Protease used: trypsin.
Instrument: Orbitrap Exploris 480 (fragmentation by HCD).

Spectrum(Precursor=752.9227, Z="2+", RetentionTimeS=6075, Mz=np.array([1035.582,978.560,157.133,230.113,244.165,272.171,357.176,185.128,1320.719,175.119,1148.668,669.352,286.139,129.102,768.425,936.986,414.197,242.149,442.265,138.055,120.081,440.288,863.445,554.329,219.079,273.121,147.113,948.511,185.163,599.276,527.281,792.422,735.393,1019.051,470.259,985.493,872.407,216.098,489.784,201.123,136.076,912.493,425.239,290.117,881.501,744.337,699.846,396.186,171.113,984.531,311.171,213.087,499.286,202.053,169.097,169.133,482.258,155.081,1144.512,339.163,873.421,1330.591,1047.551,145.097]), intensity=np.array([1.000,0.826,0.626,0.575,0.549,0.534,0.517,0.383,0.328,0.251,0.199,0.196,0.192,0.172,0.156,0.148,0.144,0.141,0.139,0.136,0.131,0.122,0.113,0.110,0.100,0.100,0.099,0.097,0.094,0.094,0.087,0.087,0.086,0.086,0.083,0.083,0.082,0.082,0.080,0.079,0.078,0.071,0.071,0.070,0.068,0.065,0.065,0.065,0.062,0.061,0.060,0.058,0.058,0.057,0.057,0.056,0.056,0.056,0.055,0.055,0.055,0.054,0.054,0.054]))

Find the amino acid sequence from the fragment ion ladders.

With a charge of 2+, the precursor at m/z 752.9227 amounts to 1503.831 Da as a neutral molecule.

Here is the y series, read from the C-terminus and starting from water plus a proton (19.018):
y1 147.113: +128.095 = K
y2 244.165: +97.052 = P
y4 440.288: +196.123 = perhaps P + V (order unknown)
y5 554.329: +114.041 = N
y6 669.352: +115.023 = D
y7 768.425: +99.073 = V
y8 881.501: +113.076 = L/I
y9 978.560: +97.059 = P
y10 1035.582: +57.022 = G
y11 1148.668: +113.086 = L/I
y13 1320.719: +172.051 = perhaps D + G (order unknown)
How far from the last y ion to MH+? 184.12 = perhaps A + L/I (order unknown)

b ions in order from the N-terminus, measured from a proton (1.007):
b2 185.128: +184.121 = perhaps A + L/I (order unknown)
b3 242.149: +57.021 = G
b4 357.176: +115.027 = D
b5 470.259: +113.083 = L/I
b6 527.281: +57.022 = G

Result: [gap 184.121]GDLGPLVDN[gap 196.123]PK, incomplete where a mass is shown. L is written for L/I.

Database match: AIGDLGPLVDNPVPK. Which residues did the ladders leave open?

AI weighs 184.121, for the gap of 184.121.
PV weighs 196.121, for the gap of 196.123.
Whole peptide: calculated 1503.830 Da, measured 1503.831.

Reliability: 99%
Assigned peaks:
129.102 → y1-H2O
147.113 → y1
155.081 → internal GP
157.133 → a2
171.113 → internal IG
185.128 → b2
242.149 → b3
244.165 → y2
286.139 → internal IGD
311.171 → internal NPV
339.163 → b4-H2O
357.176 → b4
425.239 → internal PLVD
440.288 → y4
442.265 → a5
470.259 → b5
489.784 → y9++
499.286 → a6
527.281 → b6
554.329 → y5
669.352 → y6
768.425 → y7
881.501 → y8
978.560 → y9
1035.582 → y10
1047.551 → b11-H2O
1148.668 → y11
1320.719 → y13